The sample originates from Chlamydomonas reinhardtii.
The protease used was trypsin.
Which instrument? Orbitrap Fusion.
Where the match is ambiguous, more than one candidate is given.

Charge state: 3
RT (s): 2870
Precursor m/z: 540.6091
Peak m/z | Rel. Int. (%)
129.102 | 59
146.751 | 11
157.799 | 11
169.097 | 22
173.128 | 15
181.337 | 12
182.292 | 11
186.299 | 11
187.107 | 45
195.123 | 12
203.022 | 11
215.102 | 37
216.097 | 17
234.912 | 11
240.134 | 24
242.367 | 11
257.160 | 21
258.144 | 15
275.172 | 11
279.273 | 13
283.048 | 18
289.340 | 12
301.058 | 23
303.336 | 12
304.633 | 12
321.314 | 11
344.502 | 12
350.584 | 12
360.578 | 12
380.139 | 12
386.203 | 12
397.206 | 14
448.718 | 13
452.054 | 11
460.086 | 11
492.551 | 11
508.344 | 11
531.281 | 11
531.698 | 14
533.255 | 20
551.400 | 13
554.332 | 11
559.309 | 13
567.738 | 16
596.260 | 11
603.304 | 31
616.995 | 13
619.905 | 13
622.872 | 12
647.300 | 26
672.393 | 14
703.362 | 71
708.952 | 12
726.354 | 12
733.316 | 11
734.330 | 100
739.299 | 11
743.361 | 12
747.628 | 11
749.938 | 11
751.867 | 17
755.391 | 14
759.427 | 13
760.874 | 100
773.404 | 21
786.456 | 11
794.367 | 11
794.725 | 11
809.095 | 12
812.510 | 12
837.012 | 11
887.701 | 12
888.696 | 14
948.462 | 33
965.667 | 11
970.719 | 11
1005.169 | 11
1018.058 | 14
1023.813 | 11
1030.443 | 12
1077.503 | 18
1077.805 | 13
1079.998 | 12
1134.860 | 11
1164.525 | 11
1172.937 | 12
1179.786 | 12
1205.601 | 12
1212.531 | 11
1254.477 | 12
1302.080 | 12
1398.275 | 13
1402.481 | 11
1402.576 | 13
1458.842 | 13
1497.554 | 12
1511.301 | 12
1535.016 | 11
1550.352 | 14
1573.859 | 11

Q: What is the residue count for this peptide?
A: 14 amino acid residues.

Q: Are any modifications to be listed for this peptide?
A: Modifications to report: none.

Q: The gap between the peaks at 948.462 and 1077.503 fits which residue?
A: A difference of 129.041 is observed; it matches glutamate (E), residue mass 129.043.

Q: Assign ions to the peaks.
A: 129.102 is y1-H2O, 187.107 is a2, 215.102 is b2, 257.160 is y2-H2O, 258.144 is y2-NH3, 275.172 is y2, 386.203 is y3-H2O, 397.206 is b4-H2O, 533.255 is y4, 603.304 is y10^2, 647.300 is y5, 703.362 is y12^2, 734.330 is y6, 751.867 is y13-H2O^2, 755.391 is b7-H2O, 760.874 is y13^2, 773.404 is b7, 948.462 is y8, 1077.503 is y9, 1205.601 is y10

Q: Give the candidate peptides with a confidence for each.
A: VDSIKETLSNEEQK
ID confidence: confident, 99%

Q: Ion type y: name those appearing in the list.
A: y2, y4, y5, y6, y8, y9, y10, y12 and y13.